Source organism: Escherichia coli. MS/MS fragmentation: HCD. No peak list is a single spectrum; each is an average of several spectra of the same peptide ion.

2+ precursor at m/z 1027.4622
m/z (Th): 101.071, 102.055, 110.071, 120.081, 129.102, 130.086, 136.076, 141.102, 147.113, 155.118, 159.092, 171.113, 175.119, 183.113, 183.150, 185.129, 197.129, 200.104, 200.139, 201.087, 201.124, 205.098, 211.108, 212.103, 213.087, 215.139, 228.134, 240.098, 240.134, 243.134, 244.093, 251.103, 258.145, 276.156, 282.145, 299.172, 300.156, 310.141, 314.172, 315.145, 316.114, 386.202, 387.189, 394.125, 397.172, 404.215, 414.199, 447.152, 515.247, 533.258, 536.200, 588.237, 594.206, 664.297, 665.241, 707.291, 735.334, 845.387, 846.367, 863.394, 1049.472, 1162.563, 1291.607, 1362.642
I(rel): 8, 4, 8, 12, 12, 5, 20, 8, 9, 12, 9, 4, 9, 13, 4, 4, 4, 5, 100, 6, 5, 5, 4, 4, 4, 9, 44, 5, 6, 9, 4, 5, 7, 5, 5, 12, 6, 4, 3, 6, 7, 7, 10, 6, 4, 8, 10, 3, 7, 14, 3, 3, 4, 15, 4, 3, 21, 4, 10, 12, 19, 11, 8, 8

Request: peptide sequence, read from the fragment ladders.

Charge 2+ and m/z 1027.4622 put the neutral mass of the precursor at 2052.910 Da.

Start at 19.018 (water plus a proton) and follow the y series from the C-terminus:
y1 147.113: +128.095 = K
y2 276.156: +129.043 = E
y3 404.215: +128.059 = Q
y4 533.258: +129.043 = E
y5 664.297: +131.039 = M
y6 735.334: +71.037 = A
y7 863.394: +128.060 = Q
y8 1049.472: +186.078 = W
y9 1162.563: +113.091 = L/I
y10 1291.607: +129.044 = E
y11 1362.642: +71.035 = A
End of the y ladder to MH+: 691.28 = a gap, not read here

Start at 1.007 (a proton) and follow the b series from the N-terminus:
b2 228.134: +227.127 = a gap, perhaps A + R, or L/I + N, or Q + V
b3 299.172: +71.038 = A
b4 414.199: +115.027 = D

Given the precursor mass, the b ion at 414.199 and the y ion at 1362.642 break bonds that are 278.08 apart: a gap, perhaps D + Y, or M + M(+15.99)

Combined: <227.127>AD<278.08>AELWQAMEQEK. These steps give only the mass of each gap. L = Leu or Ile.

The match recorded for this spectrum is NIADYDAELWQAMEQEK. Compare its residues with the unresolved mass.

227.127 Da is NI, whose residues add up to 227.127.
278.08 Da is YD, whose residues add up to 278.090.
The peptide's calculated mass is 2052.910 Da.

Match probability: 0.99
Identified fragments:
y1	147.11
y2	276.16
y3	404.22
y4	533.26
y5	664.30
y6	735.33
y7	863.39
y8	1049.47
y9	1162.56
y10	1291.61
y11	1362.64
b2	228.13
b3	299.17
b4	414.20
y1-18	129.10
y1-17	130.09
y2-18	258.15
y3-18	386.20
y3-17	387.19
y4-18	515.25
y7-18	845.39
y7-17	846.37
b2-17	211.11
b3-17	282.15
b4-17	397.17
a2	200.14
int. IA	185.13
int. QA	200.10
int. AE	201.09
int. EL-28	215.14
int. EL	243.13
int. IAD	300.16
int. AEL	314.17
int. WQ	315.15
int. DAE	316.11
int. DYD	394.13
imm Q	101.07
imm E	102.06
imm Y	136.08
imm W	159.09